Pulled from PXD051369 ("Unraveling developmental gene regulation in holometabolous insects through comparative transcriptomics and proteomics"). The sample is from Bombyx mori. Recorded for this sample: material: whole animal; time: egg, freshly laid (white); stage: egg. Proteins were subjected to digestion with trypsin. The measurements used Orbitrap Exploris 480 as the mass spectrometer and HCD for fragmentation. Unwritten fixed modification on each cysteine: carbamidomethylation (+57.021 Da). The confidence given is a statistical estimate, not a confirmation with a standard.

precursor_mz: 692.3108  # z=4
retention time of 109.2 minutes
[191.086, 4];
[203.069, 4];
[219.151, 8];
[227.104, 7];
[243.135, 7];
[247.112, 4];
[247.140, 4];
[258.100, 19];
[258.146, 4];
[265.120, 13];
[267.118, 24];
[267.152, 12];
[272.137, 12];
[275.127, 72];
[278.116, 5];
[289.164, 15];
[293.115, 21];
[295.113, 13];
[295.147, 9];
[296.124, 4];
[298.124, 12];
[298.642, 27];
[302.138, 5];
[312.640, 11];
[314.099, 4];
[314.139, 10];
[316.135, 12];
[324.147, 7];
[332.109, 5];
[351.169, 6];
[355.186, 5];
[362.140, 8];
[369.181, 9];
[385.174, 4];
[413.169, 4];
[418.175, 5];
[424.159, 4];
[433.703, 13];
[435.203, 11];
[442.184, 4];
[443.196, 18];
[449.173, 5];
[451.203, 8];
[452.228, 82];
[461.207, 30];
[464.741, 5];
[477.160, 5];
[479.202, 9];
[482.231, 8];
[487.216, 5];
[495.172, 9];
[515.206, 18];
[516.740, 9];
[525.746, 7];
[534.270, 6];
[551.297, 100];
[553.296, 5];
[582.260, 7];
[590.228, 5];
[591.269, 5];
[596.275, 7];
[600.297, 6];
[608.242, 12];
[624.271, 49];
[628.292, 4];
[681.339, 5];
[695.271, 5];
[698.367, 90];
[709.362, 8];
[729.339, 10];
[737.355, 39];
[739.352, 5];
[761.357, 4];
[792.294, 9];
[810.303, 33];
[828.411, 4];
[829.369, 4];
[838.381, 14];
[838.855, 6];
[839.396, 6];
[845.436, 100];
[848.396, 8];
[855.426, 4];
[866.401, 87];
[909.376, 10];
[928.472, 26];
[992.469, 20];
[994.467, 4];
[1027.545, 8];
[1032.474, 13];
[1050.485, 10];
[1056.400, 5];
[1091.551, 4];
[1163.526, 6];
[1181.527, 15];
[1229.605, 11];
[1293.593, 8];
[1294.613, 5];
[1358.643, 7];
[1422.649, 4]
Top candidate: HHWYLEPSMYESDVM[Oxidation]FFVYNR (99%)
Modifications: oxidation on M15
Molecular formula: C129H172N30O35S2
Backbone bonds with an ion: 17 of 20
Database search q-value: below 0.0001
Neutral mass: 2765.214 Da
Residues the ladder does not order: S12-D13, N20-R21
Peaks accounted for:
289.164 → y2
452.228 → y3
551.297 → y4
698.367 → y5
845.436 → y6
992.469 → y7
1091.551 → y8
1293.593 → y10
1422.649 → y11
275.127 → b2
461.207 → b3
624.271 → b4
312.640 → b4^2+
737.355 → b5
369.181 → b5^2+
866.401 → b6
433.703 → b6^2+
482.231 → b7^2+
1050.485 → b8
525.746 → b8^2+
1181.527 → b9
591.269 → b9^2+
272.137 → y2-NH3
435.203 → y3-NH3
534.270 → y4-NH3
681.339 → y5-NH3
828.411 → y6-NH3
928.472 → y7-CH4SO
1027.545 → y8-CH4SO
1229.605 → y10-CH4SO
1358.643 → y11-CH4SO
443.196 → b3-H2O
848.396 → b6-H2O
1032.474 → b8-H2O
516.740 → b8-H2O^2+
1163.526 → b9-H2O
582.260 → b9-H2O^2+
596.275 → a4
709.362 → a5
203.069 → int SD
227.104 → int EP
243.135 → int LE
247.112 → int VM[Oxidation]
265.120 → int YE-CO
267.118 → int MY-CO
267.152 → int FF-CO
278.116 → int YN
293.115 → int YE
295.113 → int MY
295.147 → int FF
296.124 → int EPS-H2O
298.124 → int PSM-H2O
302.138 → int SDV
314.099 → int ESD-H2O
314.139 → int EPS
316.135 → int PSM
324.147 → int HW
332.109 → int ESD
362.140 → int DVM[Oxidation]
424.159 → int MYE
442.184 → int M[Oxidation]FF
449.173 → int SDVM[Oxidation]
479.202 → int PSMY
495.172 → int YESD
600.297 → int HWYL
608.242 → int PSMYE
695.271 → int PSMYES